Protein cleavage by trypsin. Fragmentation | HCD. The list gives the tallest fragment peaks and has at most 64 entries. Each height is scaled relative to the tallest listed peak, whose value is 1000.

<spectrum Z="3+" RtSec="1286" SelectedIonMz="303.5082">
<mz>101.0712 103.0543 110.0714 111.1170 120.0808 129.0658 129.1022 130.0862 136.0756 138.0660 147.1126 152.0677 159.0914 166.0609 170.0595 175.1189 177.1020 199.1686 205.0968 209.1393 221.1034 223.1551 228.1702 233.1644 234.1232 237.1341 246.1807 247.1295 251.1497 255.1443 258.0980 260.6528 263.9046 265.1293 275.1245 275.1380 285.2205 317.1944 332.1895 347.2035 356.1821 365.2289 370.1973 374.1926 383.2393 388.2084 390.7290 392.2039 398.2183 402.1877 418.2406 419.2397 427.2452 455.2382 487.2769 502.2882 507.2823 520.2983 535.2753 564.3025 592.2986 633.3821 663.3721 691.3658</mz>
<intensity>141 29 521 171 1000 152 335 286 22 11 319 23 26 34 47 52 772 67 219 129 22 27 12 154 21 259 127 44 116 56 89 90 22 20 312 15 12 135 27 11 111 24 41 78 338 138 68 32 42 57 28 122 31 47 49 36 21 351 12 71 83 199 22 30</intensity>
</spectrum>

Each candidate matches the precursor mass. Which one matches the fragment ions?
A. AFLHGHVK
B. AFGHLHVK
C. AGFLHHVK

C, which is AGFLHHVK. The number of matched b and y ions is 4 for A, 6 for B and 10 for C.

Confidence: 99%
Fragment assignments: y1 at 147.1126; y2 at 246.1807; y3 at 383.2393; y4 at 520.2983; y4++ at 260.6528; y5 at 633.3821; y5++ at 317.1944; y6++ at 390.7290; y7++ at 419.2397; b2 at 129.0658; y1-H2O at 129.1022; y1-NH3 at 130.0862; y2-H2O at 228.1702; y3-H2O at 365.2289; y4-H2O at 502.2882; a2 at 101.0712; int GF-CO at 177.1020; int GF at 205.0968; int HV-CO at 209.1393; int LH-CO at 223.1551; int HV at 237.1341; int HH-CO at 247.1295; int LH at 251.1497; int HH at 275.1245; int HHV at 374.1926; int LHH at 388.2084; int FLH at 398.2183; int GFLH at 455.2382; int LHHV at 487.2769; int FLHH at 535.2753; imm. H at 110.0714; imm. F at 120.0808